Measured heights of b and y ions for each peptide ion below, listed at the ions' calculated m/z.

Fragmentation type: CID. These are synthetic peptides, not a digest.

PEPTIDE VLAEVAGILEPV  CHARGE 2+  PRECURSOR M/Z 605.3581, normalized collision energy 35
213.160 1 b2
215.139 75 y2
284.197 2 b3
344.182 18 y3
413.239 10 b4
457.266 30 y4
512.308 29 b5
570.350 9 y5
627.371 12 y6
640.366 5 b7
698.408 33 y7
753.451 54 b8
797.477 2 y8
866.535 29 b9
926.519 3 y9
995.577 100 b10
997.556 4 y10
1092.630 12 b11

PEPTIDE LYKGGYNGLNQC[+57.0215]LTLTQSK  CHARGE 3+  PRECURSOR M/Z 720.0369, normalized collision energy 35
203.128 1 b3^2
232.129 1 y4^2
234.145 6 y2
260.150 2 b5^2
277.155 4 b2
339.195 2 y6^2
362.203 9 y3
395.737 2 y7^2
405.250 3 b3
427.214 3 b8^2
462.271 4 b4
463.251 55 y4
475.752 7 y8^2
483.756 7 b9^2
519.293 6 b5
539.782 21 y9^2
540.777 16 b10^2
576.335 40 y5
596.803 44 y10^2
604.807 40 b11^2
653.345 11 y11^2
677.383 100 y6
681.856 14 y12^2
682.356 18 b6
684.822 42 b12^2
738.877 6 y13^2
741.364 18 b13^2
790.467 66 y7
791.888 33 b14^2
796.399 22 b7
820.409 8 y14^2
848.430 20 b15^2
848.920 19 y15^2
853.420 30 b8
898.954 21 b16^2
941.478 37 y17^2
950.498 65 y8
962.983 23 b17^2
966.504 35 b9
1023.010 5 y18^2
1078.556 20 y9
1080.547 16 b10
1192.599 21 y10
1208.606 6 b11
1305.683 1 y11
1362.705 1 y12
1368.636 2 b12
1481.721 1 b13
1582.768 1 b14
1696.832 1 y15

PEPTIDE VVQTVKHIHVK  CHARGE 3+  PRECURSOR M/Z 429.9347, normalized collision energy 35
147.113 1 y1
192.124 1 y3^2
199.144 11 b2
246.181 1 y2
248.666 1 y4^2
317.195 3 y5^2
327.203 2 b3
328.211 1 b6^2
381.243 2 y6^2
383.240 2 y3
428.250 1 b4
430.777 1 y7^2
453.282 1 b8^2
481.301 10 y8^2
496.324 2 y4
521.811 2 b9^2
527.319 3 b5
545.330 100 y9^2
571.346 10 b10^2
594.864 18 y10^2
633.383 3 y5
655.414 1 b6
761.478 1 y6
792.473 1 b7
860.547 1 y7
905.557 1 b8
961.594 1 y8
1042.616 1 b9

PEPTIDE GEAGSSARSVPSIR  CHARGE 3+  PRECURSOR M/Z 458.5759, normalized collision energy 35
175.119 10 y1
187.071 16 b2
188.121 2 y3^2
236.648 8 y4^2
258.108 6 b3
286.182 2 y5^2
288.203 5 y2
315.130 3 b4
329.698 6 y6^2
358.670 7 b8^2
375.235 7 y3
402.162 32 b5
402.186 32 b9^2
407.748 19 y7^2
443.267 63 y8^2
451.720 94 b10^2
472.288 58 y4
486.783 27 y9^2
489.194 72 b6
500.246 9 b11^2
530.299 8 y10^2
543.762 39 b12^2
558.810 31 y11^2
560.231 25 b7
571.356 10 y5
594.328 100 y12^2
600.304 6 b13^2
658.388 2 y6
716.332 3 b8
803.364 4 b9
814.489 12 y7
885.526 7 y8
902.433 2 b10
972.559 1 y9

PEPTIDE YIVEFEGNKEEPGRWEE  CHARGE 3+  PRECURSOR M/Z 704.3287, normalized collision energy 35
277.103 6 y2
277.155 6 b2
310.145 1 y4^2
376.223 2 b3
387.182 11 y6^2
451.704 1 y7^2
463.182 1 y3
505.266 2 b4
516.225 1 y8^2
540.772 1 b9^2
580.273 1 y9^2
605.293 7 b10^2
619.283 1 y4
637.294 1 y10^2
652.334 2 b5
665.805 3 y11^2
669.814 12 b11^2
676.305 3 y5
718.341 1 b12^2
730.326 5 y12^2
746.851 1 b13^2
773.358 24 y6
781.377 2 b6
803.860 14 y13^2
824.902 3 b14^2
838.398 1 b7
868.382 19 y14^2
902.400 3 y7
917.916 100 y15^2
917.942 100 b15^2
952.441 1 b8
974.458 3 y16^2
982.463 13 b16^2
1031.443 1 y8
1080.536 1 b9
1159.538 1 y9
1209.579 2 b10
1273.581 1 y10
1330.602 1 y11
1338.621 4 b11
1459.645 1 y12

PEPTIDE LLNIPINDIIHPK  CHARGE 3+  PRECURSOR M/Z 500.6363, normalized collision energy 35
147.113 1 y1
191.116 1 y3^2
227.175 8 b2
244.166 2 y2
247.658 1 y4^2
304.200 1 y5^2
341.218 4 b3
361.713 1 y6^2
381.224 1 y3
418.735 2 y7^2
454.302 4 b4
475.277 1 y8^2
494.309 3 y4
523.803 21 y9^2
551.355 1 b5
580.345 5 y10^2
607.393 1 y5
628.872 2 b11^2
637.367 100 y11^2
664.439 1 b6
693.909 10 y12^2
722.420 1 y6
778.482 1 b7
836.462 2 y7
893.509 2 b8
949.547 1 y8
1006.593 1 b9
1046.599 3 y9
1119.677 1 b10

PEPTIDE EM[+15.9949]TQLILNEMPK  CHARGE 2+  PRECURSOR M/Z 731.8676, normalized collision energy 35
244.166 65 y2
277.085 5 b2
366.191 2 y6^2
375.206 81 y3
378.133 3 b3
422.733 1 y7^2
479.276 1 y8^2
504.249 31 y4
506.192 7 b4
543.305 8 y9^2
593.829 19 y10^2
618.292 100 y5
619.276 37 b5
667.346 12 y11^2
731.376 1 y6
732.360 1 b6
844.460 93 y7
845.444 42 b7
957.544 49 y8
959.487 6 b8
1085.602 16 y9
1088.529 11 b9
1186.650 28 y10
1219.570 23 b10
1316.622 5 b11
1333.685 4 y11